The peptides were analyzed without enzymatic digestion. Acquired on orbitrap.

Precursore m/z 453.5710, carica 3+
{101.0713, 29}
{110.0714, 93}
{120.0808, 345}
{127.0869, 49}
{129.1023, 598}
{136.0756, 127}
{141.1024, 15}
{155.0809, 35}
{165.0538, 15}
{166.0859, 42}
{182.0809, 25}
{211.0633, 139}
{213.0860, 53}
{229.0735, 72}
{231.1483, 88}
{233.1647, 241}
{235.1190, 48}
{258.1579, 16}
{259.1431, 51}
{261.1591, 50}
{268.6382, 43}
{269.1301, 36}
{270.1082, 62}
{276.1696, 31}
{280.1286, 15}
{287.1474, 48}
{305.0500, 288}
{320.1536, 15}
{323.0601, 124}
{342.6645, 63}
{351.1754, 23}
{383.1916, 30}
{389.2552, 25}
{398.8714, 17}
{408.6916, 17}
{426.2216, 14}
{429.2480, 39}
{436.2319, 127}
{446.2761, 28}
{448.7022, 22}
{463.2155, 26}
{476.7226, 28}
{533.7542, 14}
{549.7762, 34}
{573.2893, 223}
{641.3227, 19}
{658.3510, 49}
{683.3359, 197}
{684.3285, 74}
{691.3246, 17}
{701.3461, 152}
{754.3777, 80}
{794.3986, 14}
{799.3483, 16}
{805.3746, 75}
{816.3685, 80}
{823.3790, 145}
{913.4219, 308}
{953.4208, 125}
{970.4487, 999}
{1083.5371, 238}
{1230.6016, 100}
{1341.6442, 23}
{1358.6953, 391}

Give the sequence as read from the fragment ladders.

From precursor m/z 453.5710 and charge 3+, the neutral mass comes to 1357.691 Da.

y ladder, read from the C-terminal end, beginning with water plus a proton (19.018):
y1 166.0859: +147.0681 = F
y2 280.1286: +114.0427 = N
y3 436.2319: +156.1033 = R
y4 573.2893: +137.0574 = H
y5 701.3461: +128.0568 = Q
y6 816.3685: +115.0224 = D
y7 913.4219: +97.0534 = P
y8 970.4487: +57.0268 = G
y9 1083.5371: +113.0884 = L/I
y10 1230.6016: +147.0645 = F
MH+ minus the last y ion: 128.10 = K

b series from the N-terminal end, starting value H+ (1.007):
b2 276.1696: +275.1623 = a gap that could be F + K
b3 389.2552: +113.0856 = L/I
b4 446.2761: +57.0209 = G
b6 658.3510: +212.0749 = a gap that could be D + P

The peptide matched here is KFIGPDQHRNF; its mass is calculated as 1357.689 Da. The mass differences alone cannot distinguish L from I.

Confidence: 99%
Fragment ions: [(101.0713, "immonium Q"), (110.0714, "immonium H"), (120.0808, "immonium F"), (127.0869, "int. GP-28"), (155.0809, "int. GP"), (166.0859, "y(1)"), (213.0860, "int. PD"), (233.1647, "int. FI-28"), (258.1579, "b(2)-18"), (259.1431, "b(2)-17"), (261.1591, "int. FI"), (270.1082, "int. GPD"), (276.1696, "b(2)"), (280.1286, "y(2)"), (287.1474, "y(4)^2"), (342.6645, "y(5)-17^2"), (351.1754, "y(5)^2"), (383.1916, "int. IGPD"), (389.2552, "b(3)"), (408.6916, "y(6)^2"), (429.2480, "b(4)-17"), (436.2319, "y(3)"), (446.2761, "b(4)"), (448.7022, "y(7)-17^2"), (476.7226, "y(8)-18^2"), (533.7542, "y(9)-17^2"), (573.2893, "y(4)"), (641.3227, "b(6)-17"), (658.3510, "b(6)"), (684.3285, "y(5)-17"), (701.3461, "y(5)"), (799.3483, "y(6)-17"), (816.3685, "y(6)"), (913.4219, "y(7)"), (953.4208, "y(8)-17"), (970.4487, "y(8)"), (1083.5371, "y(9)"), (1230.6016, "y(10)"), (1358.6953, "prec")]